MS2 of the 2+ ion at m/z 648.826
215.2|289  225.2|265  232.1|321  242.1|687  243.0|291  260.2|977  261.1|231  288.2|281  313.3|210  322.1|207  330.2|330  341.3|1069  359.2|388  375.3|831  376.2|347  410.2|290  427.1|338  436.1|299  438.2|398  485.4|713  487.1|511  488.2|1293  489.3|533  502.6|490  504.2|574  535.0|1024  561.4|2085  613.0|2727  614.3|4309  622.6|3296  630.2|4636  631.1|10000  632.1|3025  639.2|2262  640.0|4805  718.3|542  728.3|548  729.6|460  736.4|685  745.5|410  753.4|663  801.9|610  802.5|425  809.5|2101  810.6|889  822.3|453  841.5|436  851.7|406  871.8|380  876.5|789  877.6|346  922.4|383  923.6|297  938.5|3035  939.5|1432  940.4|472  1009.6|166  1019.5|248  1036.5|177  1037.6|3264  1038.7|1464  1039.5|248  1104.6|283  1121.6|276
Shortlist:
#1 (cam)-TTVEFTGESLR | 0.70
Precursor neutral mass: 1295.637 Da
Fragment matches: 640.0 p-H2O²⁺; 1037.6 y9; 938.5 y8; 809.5 y7; 561.4 y5; 1038.7 y9 13C; 939.5 y8 13C; 488.2 b4; 341.3 b3-H2O; 260.2 b2; 810.6 y7 13C; 375.3 y3; 242.1 b2-H2O; 736.4 b6; 504.2 y4; 718.3 b6-H2O; 489.3 b4 13C; 359.2 b3; 922.4 b8; 232.1 a2; 1104.6 b10-H2O; 288.2 y2; 1121.6 y10-NH3; 1019.5 y9-H2O

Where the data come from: Sample from Saccharomyces cerevisiae. The study asks whether the histone H3K4 methyltransferase complex SET1C/COMPASS interacts with and methylates the SWI/SNF remodeler subunit Snf2 in vivo. GFP-tagged Snf2 was affinity-purified with GFP nanobodies from wild-type and set1 deletion yeast strains (three biological replicates each, plus untagged controls), and co-purifying proteins and modifications were identified by LC-MS/MS. Recorded for this sample: material: Snf2-GFP affinity purification; extract: GFP nanobody pull-down, in-gel trypsin digest. Proteins were cut into peptides with trypsin. For these measurements the instrument was Orbitrap Fusion. MS2 resolution: low (0.5 m/z tolerance).